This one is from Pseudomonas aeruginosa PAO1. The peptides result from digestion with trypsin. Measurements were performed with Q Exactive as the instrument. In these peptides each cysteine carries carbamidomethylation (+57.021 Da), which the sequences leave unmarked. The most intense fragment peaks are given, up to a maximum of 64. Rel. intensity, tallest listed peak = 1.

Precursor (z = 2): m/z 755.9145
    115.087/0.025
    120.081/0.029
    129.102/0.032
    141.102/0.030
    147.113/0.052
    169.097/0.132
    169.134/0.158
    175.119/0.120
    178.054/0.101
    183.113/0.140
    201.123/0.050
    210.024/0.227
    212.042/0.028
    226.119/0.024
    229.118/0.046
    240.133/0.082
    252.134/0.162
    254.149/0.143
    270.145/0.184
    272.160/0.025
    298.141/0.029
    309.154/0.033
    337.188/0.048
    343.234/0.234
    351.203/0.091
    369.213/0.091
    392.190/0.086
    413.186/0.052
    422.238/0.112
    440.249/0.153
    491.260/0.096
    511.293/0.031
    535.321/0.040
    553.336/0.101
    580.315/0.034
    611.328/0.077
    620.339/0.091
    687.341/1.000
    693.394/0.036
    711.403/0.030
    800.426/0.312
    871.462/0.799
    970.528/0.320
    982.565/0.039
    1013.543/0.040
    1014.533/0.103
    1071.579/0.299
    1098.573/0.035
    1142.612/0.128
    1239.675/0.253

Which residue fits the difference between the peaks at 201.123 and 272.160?
The gap amounts to 71.037; the matching residue is alanine (A) at residue mass 71.037.

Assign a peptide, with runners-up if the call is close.
LSAPATVALPTAQDR 99%

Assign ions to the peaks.
internal AP-CO 141.102
internal AP 169.097
y1 175.119
b2-H2O 183.113
b2 201.123
internal APA 240.133
internal PAT-H2O 252.134
b3-H2O 254.149
internal PAT 270.145
b3 272.160
b4-H2O 351.203
b4 369.213
b5-H2O 422.238
b5 440.249
internal PATVAL 553.336
y12-H2O 2+ 611.328
y12 2+ 620.339
y6 687.341
b8-H2O 693.394
b8 711.403
y7 800.426
y8 871.462
y9 970.528
y10 1071.579
y11 1142.612
y12 1239.675

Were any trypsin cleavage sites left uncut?
The peptide contains none.

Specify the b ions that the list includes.
b2, b3, b4, b5 and b8.

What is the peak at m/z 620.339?
m/z 620.339 represents y12 2+, namely the last 12 residues (PATVALPTAQDR), charge 2+.